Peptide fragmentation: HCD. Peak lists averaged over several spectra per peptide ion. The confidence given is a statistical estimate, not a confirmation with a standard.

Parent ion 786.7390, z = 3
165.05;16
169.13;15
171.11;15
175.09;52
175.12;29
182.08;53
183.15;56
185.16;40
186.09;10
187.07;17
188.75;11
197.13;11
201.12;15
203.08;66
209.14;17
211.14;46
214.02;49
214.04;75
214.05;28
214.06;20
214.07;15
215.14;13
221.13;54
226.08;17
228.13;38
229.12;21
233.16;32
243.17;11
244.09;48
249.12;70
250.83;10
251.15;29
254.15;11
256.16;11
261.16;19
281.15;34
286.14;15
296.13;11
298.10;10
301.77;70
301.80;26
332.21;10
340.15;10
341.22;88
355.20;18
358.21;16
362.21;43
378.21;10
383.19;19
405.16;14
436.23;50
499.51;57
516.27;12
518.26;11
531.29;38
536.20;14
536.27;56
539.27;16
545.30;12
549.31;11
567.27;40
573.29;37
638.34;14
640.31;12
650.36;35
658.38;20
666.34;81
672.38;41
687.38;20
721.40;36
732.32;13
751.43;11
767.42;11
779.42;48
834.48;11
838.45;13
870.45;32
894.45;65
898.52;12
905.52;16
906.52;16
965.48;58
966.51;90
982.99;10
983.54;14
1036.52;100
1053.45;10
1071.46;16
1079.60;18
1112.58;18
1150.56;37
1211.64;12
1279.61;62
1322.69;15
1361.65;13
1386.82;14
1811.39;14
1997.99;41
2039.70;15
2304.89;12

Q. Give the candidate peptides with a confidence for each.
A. {"AMVQHVIDAANELGAAHVHLVY": 0.99}

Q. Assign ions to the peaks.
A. y1 at 182.08 | y2 at 281.15 | y4 at 531.29 | y6 at 767.42 | y7 at 838.45 | y9 at 966.51 | y10 at 1079.60 | b2 at 203.08 | b5 at 567.27 | b6 at 666.34 | b7 at 779.42 | b8 at 894.45 | b9 at 965.48 | b10 at 1036.52 | b11 at 1150.56 | b12 at 1279.61 | b12^2+ at 640.31 | b19^2+ at 982.99 | a2 at 175.09 | a5 at 539.27 | a6 at 638.34 | a7 at 751.43

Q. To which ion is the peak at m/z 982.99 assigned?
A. The ion observed at m/z 982.99 is b19^2+. It represents the first 19 residues (AMVQHVIDAANELGAAHVH), charge 2+.

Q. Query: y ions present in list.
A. y1, y2, y4, y6, y7, y9 and y10.

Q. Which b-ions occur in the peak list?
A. b2, b5, b6, b7, b8, b9, b10, b11, b12 and b19.

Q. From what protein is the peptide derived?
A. Bifunctional protein GlmU (glmU, P0ACC7), residues 34 to 55.